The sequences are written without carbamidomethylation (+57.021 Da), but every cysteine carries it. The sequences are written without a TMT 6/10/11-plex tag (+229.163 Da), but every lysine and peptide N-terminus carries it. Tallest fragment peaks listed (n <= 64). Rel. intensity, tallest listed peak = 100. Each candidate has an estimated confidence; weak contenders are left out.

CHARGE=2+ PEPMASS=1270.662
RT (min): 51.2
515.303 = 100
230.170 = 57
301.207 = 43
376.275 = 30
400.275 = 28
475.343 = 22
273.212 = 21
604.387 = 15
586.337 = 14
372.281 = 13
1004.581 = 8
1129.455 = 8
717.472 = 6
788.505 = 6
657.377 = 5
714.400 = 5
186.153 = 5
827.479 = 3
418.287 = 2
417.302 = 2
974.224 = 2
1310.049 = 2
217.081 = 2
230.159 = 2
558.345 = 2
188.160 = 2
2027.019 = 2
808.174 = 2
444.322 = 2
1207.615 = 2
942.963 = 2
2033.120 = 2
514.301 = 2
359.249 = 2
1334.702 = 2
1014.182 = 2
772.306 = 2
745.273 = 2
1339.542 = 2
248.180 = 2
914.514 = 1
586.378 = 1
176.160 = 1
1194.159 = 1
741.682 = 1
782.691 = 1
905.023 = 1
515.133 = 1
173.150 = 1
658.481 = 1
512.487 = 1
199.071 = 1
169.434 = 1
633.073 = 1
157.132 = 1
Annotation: 376.275 = y1, 475.343 = y2, 604.387 = y3, 717.472 = y4, 788.505 = y5, 1004.581 = y7, 1334.702 = y10, 301.207 = b1, 400.275 = b2, 515.303 = b3, 586.337 = b4, 657.377 = b5, 714.400 = b6, 827.479 = b7, 914.514 = b8, 359.249 = y1-NH3, 586.378 = y3-H2O, 273.212 = a1, 372.281 = a2, 558.345 = a4, 199.071 = internal SE-H2O, 217.081 = internal SE, 230.170 = intact tag
Top hit: AVN(deam)AAGLSEYSQDSEAIEVK
Assignment confidence: high
Mods: deamidation on N3; Molecular formula: C104[13C]8H180N24[15N]2O40; Calculated monoisotopic mass: 2539.3059 Da; Matched intensity: 86%; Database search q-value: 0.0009; Measured neutral mass: 2539.309 Da; Order not shown by the fragments: E9-Y10, S11-D13, S14-E15

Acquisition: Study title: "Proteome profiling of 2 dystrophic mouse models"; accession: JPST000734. Sample organism: Mus musculus. Sample conditions: strain: C57BL/6 background; material: tibialis anterior muscle; health: mixed: healthy and Duchenne muscular dystrophy models; time: 16 weeks of age; multiplexed genotypes: wild type, mdx, mdx52 (3 mice each); fraction: IEF fraction 02. Protease used: trypsin. Spectra were recorded on Q Exactive using HCD fragmentation.